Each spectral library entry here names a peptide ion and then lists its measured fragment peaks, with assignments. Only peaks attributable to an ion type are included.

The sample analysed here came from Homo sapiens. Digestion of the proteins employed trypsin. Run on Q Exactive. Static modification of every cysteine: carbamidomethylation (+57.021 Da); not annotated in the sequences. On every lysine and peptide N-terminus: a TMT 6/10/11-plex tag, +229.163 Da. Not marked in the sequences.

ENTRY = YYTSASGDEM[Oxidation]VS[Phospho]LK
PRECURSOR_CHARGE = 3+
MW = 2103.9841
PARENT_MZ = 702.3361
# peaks
376.27	100 "y1"
230.17	86 "intact tag"
558.38	71 "y3-H3PO4"
744.37	53 "b4"
657.45	52 "y4-H3PO4"
1074.49	49 "b8"
393.23	42 "b1"
815.41	40 "b5"
657.34	37 "b3"
489.36	36 "y2"
726.36	36 "b4-H2O"
556.30	35 "b2"
902.44	20 "b6"
1203.53	17 "b9"
365.24	16 "a1"
797.40	14 "b5-H2O"
260.09	14 "internal-SGD"
787.42	13 "a5"
639.33	11 "b3-H2O"
528.30	11 "a2"
959.47	10 "b7"
145.06	10 "internal-SG"
136.08	10 "imm Y"
716.38	10 "a4"
259.07	9 "internal-EM[Oxidation]-H2O"
656.36	9 "y3"
245.08	8 "internal-DE"
277.08	8 "internal-EM[Oxidation]"
173.06	7 "internal-GD"
1175.53	7 "a9"
884.43	7 "b6-H2O"
629.35	6 "a3"
1056.48	6 "b8-H2O"
874.45	5 "a6"
941.45	5 "b7-H2O"
Certainty: 0.99

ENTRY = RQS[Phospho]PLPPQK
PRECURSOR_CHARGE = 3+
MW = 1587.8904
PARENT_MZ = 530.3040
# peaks
292.18	100 "b3-H3PO4(2+)"
601.39	89 "y3"
698.44	67 "y4"
340.71	45 "b4-H3PO4(2+)"
376.27	44 "y1"
583.35	32 "b3-H3PO4"
504.33	30 "y2"
349.72	30 "y4(2+)"
230.17	28 "intact tag"
301.20	27 "y3(2+)"
193.64	19 "b1(2+)"
386.27	17 "b1"
257.67	12 "b2(2+)"
487.30	10 "y2-NH3"
341.16	9 "b3(2+)"
497.30	8 "b2-NH3"
497.64	6 "prec-H3PO4(3+)"
397.25	5 "b5-H3PO4(2+)"
514.33	5 "b2"
445.77	5 "b6-H3PO4(2+)"
226.12	5 "internal-PQ"
793.49	5 "b5-H3PO4"
323.17	4 "internal-PPQ"
Certainty: 0.99

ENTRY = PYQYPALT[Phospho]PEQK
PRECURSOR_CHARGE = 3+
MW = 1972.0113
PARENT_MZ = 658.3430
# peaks
618.34	100 "b3"
230.17	73 "intact tag"
781.41	58 "b4"
504.33	51 "y2"
376.27	44 "y1"
136.08	39 "imm Y"
490.28	38 "b2"
730.43	31 "y4"
633.38	30 "y3"
590.35	30 "a3"
753.41	29 "a4"
949.50	22 "b6"
169.10	16 "internal-PA"
487.31	15 "y2-NH3"
615.37	14 "y3-H2O"
199.11	13 "internal-PE-CO"
921.50	13 "a6"
462.29	13 "a2"
141.10	12 "internal-PA-CO"
227.10	11 "internal-PE"
813.46	10 "y5-H3PO4"
209.09	8 "internal-PE-H2O"
878.46	6 "b5"
926.55	5 "y6-H3PO4"
1145.62	5 "b8-H3PO4"
486.32	4 "y2-H2O"
407.24	4 "y5-H3PO4(2+)"
1062.57	4 "b7"
1094.64	3 "y8-H3PO4"
463.78	3 "y6-H3PO4(2+)"
Certainty: 0.99

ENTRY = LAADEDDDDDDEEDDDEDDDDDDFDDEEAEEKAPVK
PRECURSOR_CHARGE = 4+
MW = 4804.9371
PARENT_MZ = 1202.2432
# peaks
572.40	100 "y3"
230.17	97 "intact tag"
600.35	66 "b4"
376.27	53 "y1"
414.29	48 "b2"
231.06	41 "internal-DD"
343.25	35 "b1"
643.43	30 "y4"
346.09	29 "internal-DDD"
485.33	29 "b3"
245.08	27 "internal-DE"
729.40	26 "b5"
665.41	26 "y8(2+)"
844.42	25 "b6"
959.45	23 "b7"
565.37	22 "y6(2+)"
983.51	22 "y13(2+) isotope"
851.96	18 "y11(2+)"
500.85	18 "y5(2+)"
1074.47	17 "b8"
1419.56	16 "b11"
315.26	16 "a1"
1304.53	16 "b10"
342.09	16 "internal-DED-H2O"
983.01	16 "y13(2+)"
1189.50	14 "b9"
794.95	14 "y10(2+) isotope"
794.45	13 "y10(2+)"
1040.52	13 "y14(2+)"
203.07	12 "internal-DD-CO"
909.48	12 "y12(2+)"
461.11	11 "internal-DDDD"
629.89	10 "y7(2+)"
217.08	10 "internal-DE-CO"
729.93	10 "y9(2+)"
360.10	9 "internal-DED"
120.08	9 "imm F"
475.34	8 "y2"
227.07	8 "internal-DE-H2O"
687.39	7 "internal-AEEK"
475.13	6 "internal-DEDD"
1548.60	6 "b12"
785.45	6 "y10-H2O(2+)"
1328.10	6 "y19(2+)"
701.41	5 "a5"
Certainty: 0.99